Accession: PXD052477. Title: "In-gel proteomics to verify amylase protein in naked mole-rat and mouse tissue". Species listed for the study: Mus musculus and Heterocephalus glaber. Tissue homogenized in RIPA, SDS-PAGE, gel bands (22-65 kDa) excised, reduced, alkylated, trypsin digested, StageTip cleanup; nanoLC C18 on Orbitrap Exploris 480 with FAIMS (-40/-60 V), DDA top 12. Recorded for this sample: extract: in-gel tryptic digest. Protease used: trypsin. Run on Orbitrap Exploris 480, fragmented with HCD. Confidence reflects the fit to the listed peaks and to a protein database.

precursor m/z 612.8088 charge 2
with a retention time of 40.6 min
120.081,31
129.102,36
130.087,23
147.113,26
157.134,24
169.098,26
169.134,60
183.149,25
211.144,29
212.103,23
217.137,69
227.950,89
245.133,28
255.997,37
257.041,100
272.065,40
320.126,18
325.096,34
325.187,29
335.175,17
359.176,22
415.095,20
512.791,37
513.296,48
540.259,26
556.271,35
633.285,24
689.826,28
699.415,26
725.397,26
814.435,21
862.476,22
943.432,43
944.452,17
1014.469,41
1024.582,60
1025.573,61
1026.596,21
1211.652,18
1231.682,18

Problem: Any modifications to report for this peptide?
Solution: No.

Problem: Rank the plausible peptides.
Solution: LPASYATWMGK, 99%

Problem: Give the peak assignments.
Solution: y1-H2O (129.102), y1-NH3 (130.087), y1 (147.113), a2 (183.149), b2 (211.144), y3 (335.175), y10^2 (556.271), y8 (943.432), y9 (1014.469)

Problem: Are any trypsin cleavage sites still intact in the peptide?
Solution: None.

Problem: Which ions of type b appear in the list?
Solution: b2.

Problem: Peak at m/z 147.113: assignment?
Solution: The peak at m/z 147.113 is assigned to y1, which represents the last residue (K), charge 1+.

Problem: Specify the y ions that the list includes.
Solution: y1, y3, y8, y9 and y10.